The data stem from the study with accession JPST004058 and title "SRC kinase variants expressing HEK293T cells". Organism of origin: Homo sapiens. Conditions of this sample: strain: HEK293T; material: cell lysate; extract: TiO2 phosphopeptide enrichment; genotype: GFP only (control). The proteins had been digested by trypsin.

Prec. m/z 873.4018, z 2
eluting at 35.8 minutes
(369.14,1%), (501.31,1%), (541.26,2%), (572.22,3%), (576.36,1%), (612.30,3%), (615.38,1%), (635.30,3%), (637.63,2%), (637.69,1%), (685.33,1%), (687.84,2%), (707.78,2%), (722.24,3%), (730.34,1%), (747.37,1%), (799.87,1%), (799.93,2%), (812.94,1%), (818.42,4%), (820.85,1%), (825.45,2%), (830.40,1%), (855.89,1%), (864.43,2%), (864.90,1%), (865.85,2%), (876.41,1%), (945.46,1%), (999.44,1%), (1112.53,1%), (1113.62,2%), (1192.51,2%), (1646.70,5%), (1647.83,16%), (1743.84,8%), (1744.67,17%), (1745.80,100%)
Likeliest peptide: FKNEDLT(+79.97)DELSLNK (prob. 0.80); or FKNEDLTDELS(+79.97)LNK (prob. 0.10)
Same sequence; the site is what is uncertain.
Source protein: Dual specificity protein kinase TTK (TTK, P33981) | Observed mass: 1744.789 Da
Assignments for the leading candidate: 1745.80 is p; 818.42 is y7; 799.87 is y13++; 864.90 is p-NH3++; 1112.53 is y9; 999.44 is y8; 830.40 is b7-H3PO4; 730.34 is b6-NH3; 747.37 is b6